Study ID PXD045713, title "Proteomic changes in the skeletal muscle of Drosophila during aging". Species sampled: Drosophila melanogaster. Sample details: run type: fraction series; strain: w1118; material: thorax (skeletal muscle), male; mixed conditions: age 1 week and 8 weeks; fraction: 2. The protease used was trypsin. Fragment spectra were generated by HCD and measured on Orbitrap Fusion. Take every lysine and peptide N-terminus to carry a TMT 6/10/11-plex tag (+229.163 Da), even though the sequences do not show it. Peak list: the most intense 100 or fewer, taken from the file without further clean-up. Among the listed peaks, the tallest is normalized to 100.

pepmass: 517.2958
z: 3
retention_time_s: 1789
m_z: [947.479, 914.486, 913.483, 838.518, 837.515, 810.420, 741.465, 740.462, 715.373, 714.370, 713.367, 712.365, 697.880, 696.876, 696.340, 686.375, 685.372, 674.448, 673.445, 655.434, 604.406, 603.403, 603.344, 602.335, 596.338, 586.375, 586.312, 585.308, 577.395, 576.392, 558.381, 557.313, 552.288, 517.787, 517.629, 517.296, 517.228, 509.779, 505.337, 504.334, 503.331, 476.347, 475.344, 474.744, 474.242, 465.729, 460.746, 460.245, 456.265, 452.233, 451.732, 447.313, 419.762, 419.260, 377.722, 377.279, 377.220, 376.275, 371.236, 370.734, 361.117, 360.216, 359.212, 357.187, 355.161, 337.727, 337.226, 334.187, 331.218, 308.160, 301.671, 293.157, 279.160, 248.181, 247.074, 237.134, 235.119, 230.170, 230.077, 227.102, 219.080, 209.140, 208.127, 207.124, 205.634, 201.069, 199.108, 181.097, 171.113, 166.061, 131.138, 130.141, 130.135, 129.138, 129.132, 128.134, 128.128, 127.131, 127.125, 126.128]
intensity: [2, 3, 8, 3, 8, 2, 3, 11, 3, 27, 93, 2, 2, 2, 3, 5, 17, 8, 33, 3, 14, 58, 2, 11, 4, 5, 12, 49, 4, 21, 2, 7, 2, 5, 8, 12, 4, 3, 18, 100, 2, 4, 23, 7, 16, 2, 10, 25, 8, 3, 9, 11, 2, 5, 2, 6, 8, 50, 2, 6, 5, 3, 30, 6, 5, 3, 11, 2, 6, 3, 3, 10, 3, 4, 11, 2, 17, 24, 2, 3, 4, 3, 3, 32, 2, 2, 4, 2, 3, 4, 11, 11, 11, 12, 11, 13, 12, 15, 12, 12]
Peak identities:
504.334,y(3)+
713.367,b(4)+
603.403,y(4)+
376.275,y(1)+
585.308,b(3)+
207.124,int. PH-CO
359.212,b(1)+
714.370,b(4)+ 13C
230.170,cleaved tag
505.337,y(3)+ 13C
685.372,a(4)+
235.119,int. PH
474.242,b(6)++
127.131,reporter ion
604.406,y(4)+ 13C
128.134,reporter ion
128.128,reporter ion
126.128,reporter ion
129.138,reporter ion
517.296,precursor+++
127.125,reporter ion
586.312,b(3)+ 13C
130.135,reporter ion
130.141,reporter ion
740.462,y(5)+
129.132,reporter ion
447.313,y(2)+
131.138,reporter ion
517.629,precursor+++ 13C
456.265,b(2)+
837.515,y(6)+
557.313,a(3)+
474.744,b(6)++ 13C
370.734,y(5)++
331.218,a(1)+
377.279,y(1)+ 13C
355.161,int. PEQ
586.375,y(4)-NH3+
419.260,y(6)++
686.375,a(4)+ 13C
199.108,int. PE-CO
596.338,y(9)++
741.465,y(5)+ 13C
360.216,b(1)+ 13C
227.102,int. PE
715.373,b(4)+ 13C2
696.340,b(4)-NH3+
838.518,y(6)+ 13C
209.140,int. HV-CO
208.127,int. PH-CO 13C
947.479,b(6)+
552.288,b(8)++
237.134,int. HV
465.729,b(6)-NH3++
810.420,b(5)+
419.762,y(6)++ 13C
334.187,int. PHV
371.236,y(5)++ 13C
Suggested sequence: EPEQPHVGAK [confident, 99%]
Elemental formula: C63[13C]8H114N16[15N]2O20 | Matched intensity: 75% | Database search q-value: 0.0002 | Precursor neutral mass: 1548.866 Da | Order not fixed by the main ion series: none